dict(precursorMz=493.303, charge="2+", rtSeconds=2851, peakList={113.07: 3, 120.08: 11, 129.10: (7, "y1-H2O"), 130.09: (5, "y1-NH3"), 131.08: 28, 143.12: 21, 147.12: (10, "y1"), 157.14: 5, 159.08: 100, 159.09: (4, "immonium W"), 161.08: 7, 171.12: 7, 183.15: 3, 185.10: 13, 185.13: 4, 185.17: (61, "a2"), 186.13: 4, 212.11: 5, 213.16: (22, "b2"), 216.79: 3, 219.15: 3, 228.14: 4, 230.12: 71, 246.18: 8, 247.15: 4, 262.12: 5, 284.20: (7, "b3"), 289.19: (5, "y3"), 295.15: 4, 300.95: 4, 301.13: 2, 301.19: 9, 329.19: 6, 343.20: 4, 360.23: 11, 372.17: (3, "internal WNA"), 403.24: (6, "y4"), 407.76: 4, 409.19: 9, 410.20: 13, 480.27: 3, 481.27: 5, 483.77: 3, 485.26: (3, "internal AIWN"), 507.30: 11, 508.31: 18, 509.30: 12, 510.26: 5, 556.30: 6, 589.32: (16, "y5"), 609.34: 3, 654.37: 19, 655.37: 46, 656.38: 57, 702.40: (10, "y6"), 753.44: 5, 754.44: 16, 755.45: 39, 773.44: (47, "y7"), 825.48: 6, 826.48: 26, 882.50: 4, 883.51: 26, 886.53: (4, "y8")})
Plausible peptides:
1. VIAIWNAAK: firm
PTMs: none
Calculated monoisotopic mass: 984.5757 Da
Measured neutral mass: 984.591 Da
Order not fixed by the main ion series: none
Further peaks fit a co-eluting peptide: TGAVFFNVK/2 at m/z 491.78, with b2 159.08, b3 230.12, y2 246.18, b4 329.19, y3 360.23, y4 507.30, y5 654.37, y6 753.44

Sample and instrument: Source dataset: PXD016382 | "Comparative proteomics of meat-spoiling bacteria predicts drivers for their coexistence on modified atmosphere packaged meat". The protein sample was treated with trypsin for digestion. Spectra were acquired by HCD fragmentation; the instrument was Q Exactive HF-X.